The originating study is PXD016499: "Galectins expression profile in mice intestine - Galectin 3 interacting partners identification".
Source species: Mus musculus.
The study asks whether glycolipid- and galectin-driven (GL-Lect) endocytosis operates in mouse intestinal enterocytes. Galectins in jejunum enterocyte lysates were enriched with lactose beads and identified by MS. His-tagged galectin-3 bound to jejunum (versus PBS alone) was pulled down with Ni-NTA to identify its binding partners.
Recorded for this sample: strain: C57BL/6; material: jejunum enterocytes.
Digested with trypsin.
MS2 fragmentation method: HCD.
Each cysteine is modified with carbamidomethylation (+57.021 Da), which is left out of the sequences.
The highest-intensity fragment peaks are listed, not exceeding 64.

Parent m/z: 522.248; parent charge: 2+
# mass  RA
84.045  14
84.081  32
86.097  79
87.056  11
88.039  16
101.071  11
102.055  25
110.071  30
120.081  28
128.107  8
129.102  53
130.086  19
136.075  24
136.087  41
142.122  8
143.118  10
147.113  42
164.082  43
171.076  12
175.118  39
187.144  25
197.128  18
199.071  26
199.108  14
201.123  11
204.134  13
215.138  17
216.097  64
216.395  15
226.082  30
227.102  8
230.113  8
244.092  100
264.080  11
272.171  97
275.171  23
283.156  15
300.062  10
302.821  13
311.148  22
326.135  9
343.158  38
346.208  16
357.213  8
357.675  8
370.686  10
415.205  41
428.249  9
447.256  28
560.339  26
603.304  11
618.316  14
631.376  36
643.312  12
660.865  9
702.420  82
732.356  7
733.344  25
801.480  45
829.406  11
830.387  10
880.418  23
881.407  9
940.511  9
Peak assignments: 175.118 (y1); 618.316 (y5); 733.344 (y6); 880.418 (y7); 164.082 (b1); 311.148 (b2); 136.087 (a1); 283.156 (a2); 84.045 (immonium E-H2O); 87.056 (immonium N); 88.039 (immonium D); 102.055 (immonium E); 110.071 (immonium H); 120.081 (immonium F)
Best match: [Delta:H(2)C(2)]-HFDETVNR
Reliability: speculative
Observed mass: 1042.481 Da